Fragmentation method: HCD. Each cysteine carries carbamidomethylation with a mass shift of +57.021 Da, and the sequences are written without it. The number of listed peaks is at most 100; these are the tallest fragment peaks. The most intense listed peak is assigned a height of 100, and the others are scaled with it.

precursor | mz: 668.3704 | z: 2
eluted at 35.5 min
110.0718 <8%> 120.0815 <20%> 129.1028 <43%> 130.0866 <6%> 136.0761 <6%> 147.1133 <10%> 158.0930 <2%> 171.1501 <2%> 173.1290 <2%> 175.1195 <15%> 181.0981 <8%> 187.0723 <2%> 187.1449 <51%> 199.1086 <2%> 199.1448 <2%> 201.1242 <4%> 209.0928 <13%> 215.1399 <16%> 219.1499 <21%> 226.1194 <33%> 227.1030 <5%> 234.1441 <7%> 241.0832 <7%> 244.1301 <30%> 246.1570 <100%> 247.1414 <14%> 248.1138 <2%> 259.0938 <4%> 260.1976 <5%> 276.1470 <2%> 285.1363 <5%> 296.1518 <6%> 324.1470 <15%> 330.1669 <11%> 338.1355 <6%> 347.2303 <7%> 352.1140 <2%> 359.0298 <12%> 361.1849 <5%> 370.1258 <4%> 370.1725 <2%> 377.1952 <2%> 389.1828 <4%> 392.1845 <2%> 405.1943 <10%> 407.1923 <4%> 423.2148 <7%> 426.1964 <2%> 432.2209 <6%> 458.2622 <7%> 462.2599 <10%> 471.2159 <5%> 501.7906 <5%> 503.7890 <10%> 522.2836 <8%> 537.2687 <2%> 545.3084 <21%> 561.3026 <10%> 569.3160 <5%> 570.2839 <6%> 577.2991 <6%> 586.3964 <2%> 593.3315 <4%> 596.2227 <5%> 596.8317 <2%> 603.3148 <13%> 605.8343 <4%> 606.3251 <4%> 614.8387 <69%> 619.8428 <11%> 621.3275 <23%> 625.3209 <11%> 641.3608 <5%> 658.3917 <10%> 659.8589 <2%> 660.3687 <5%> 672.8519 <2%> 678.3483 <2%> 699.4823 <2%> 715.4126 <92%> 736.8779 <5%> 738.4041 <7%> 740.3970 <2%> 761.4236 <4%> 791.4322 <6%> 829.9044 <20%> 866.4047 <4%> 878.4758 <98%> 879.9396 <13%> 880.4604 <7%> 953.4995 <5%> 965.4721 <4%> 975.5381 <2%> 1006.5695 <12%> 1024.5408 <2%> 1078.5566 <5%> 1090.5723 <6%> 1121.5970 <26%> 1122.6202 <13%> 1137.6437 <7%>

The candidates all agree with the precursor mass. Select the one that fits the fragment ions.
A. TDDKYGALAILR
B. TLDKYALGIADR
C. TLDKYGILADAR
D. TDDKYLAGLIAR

The answer is C. b and y ions matched in the spectrum: 1 for A, 13 for B, 19 for C and 3 for D.

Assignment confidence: high, 99%
Annotated peaks: 136.08 [immonium Y] | 158.09 [y_1-NH3] | 175.12 [y_1] | 187.07 [int AD] | 187.14 [a_2] | 215.14 [b_2] | 244.13 [int DK] | 246.16 [y_2] | 330.17 [b_3] | 361.18 [y_3] | 407.19 [int DKY] | 432.22 [y_4] | 458.26 [b_4] | 503.79 [y_9++] | 545.31 [y_5] | 561.30 [y_10++] | 593.33 [a_5] | 603.31 [b_5-H2O] | 621.33 [b_5] | 641.36 [y_6-NH3] | 658.39 [y_6] | 659.86 [precursor-NH3++] | 678.35 [b_6] | 715.41 [y_7] | 791.43 [b_7] | 878.48 [y_8] | 1006.57 [y_9] | 1090.57 [b_10] | 1121.60 [y_10]